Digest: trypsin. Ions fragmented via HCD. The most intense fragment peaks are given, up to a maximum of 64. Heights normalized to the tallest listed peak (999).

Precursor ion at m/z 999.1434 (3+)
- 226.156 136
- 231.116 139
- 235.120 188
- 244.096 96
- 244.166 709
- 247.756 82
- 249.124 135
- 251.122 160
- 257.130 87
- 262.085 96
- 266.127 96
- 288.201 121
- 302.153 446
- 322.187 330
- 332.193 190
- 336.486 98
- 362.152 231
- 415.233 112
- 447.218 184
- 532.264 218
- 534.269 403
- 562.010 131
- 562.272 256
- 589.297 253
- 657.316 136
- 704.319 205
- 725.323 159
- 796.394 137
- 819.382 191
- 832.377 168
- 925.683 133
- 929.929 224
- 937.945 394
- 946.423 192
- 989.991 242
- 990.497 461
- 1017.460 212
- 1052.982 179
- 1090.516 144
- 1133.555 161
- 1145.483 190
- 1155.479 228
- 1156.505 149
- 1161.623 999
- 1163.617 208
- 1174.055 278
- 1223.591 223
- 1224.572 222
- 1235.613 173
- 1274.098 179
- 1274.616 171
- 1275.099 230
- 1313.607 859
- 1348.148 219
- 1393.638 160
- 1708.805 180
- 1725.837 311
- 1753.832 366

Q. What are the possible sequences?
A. AVMFTVEITEPHQQAPGAAANQDAADNAK
How sure: high, 99%

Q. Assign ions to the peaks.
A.
y14 1313.607
b19^2 13C 990.497
b3 302.153
y19^2 937.945
y23^2 1174.055
int(PHQQA) 562.272
y6 589.297
b19^2 989.991
b25^2 1275.099
y24^2 1223.591
b5-H2O 532.264
y10 1017.460
y7 704.319
y9 946.423
y3 332.193
y4 447.218
y21^2 1052.982
y25^2 1274.098
y8 832.377
y5-NH3^2 251.122
y14^2 657.316

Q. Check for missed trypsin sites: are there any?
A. The peptide contains none.

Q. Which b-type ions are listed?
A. b3, b19 and b25.

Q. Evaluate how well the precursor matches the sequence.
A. That is an error of -1.9 ppm, since the calculated m/z is 999.1453.